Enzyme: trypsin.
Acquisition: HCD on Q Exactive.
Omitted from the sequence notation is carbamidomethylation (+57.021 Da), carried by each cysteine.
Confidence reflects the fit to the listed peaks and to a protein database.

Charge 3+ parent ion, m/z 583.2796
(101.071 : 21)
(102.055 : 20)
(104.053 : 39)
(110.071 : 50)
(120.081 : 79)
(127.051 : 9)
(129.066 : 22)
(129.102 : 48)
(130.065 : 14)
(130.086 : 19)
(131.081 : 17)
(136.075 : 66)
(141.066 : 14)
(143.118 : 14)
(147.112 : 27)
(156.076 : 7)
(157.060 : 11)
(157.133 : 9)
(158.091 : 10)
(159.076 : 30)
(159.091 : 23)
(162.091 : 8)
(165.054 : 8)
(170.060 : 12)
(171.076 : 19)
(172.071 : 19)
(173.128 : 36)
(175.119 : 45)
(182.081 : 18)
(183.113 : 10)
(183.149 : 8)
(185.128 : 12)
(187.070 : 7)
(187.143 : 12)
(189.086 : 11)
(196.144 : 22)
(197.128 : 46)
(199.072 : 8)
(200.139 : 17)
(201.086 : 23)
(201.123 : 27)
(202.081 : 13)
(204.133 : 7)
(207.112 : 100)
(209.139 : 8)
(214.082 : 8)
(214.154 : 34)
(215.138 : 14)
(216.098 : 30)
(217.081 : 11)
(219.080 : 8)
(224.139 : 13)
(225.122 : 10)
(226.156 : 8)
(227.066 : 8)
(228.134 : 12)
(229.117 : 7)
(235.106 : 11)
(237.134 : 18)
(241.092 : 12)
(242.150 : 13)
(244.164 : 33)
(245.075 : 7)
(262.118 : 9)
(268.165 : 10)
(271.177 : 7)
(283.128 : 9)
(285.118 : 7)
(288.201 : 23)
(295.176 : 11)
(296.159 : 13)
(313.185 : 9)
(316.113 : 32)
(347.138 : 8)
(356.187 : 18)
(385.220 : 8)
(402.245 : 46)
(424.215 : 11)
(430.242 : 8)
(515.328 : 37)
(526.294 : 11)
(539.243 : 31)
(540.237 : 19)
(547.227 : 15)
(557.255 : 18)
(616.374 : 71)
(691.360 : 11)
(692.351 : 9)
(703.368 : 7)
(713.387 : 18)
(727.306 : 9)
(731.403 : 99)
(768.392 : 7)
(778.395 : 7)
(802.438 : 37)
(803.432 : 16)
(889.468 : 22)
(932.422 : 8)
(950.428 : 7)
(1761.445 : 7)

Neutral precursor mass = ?
1746.817 Da, calculated as (m/z − 1.00728) × 3.

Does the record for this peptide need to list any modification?
No, none.

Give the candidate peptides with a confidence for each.
QLAEDMGNSADTLNIR
Confidence: 99%

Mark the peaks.
731.403 = y6, 616.374 = y5, 402.245 = y3, 175.119 = y1, 104.053 = imm(M), 515.328 = y4, 802.438 = y7, 214.154 = a2, 316.113 = internal AED, 539.243 = b5-18, 288.201 = y2, 889.468 = y8, 101.071 = a1, 102.055 = imm(E), 713.387 = y6-18, 557.255 = b5, 296.159 = b3-17, 242.150 = b2, 224.139 = b2-18, 295.176 = b3-18, 424.215 = b4-18, 158.091 = y1-17, 225.122 = b2-17, 727.306 = b7-18, 313.185 = b3, 385.220 = y3-17, 271.177 = y2-17

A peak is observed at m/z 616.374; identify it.
The m/z 616.374 peak is y5, meaning the last 5 residues (TLNIR), charge 1+.

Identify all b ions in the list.
b2, b3 and b5.

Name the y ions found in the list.
y1, y2, y3, y4, y5, y6, y7 and y8.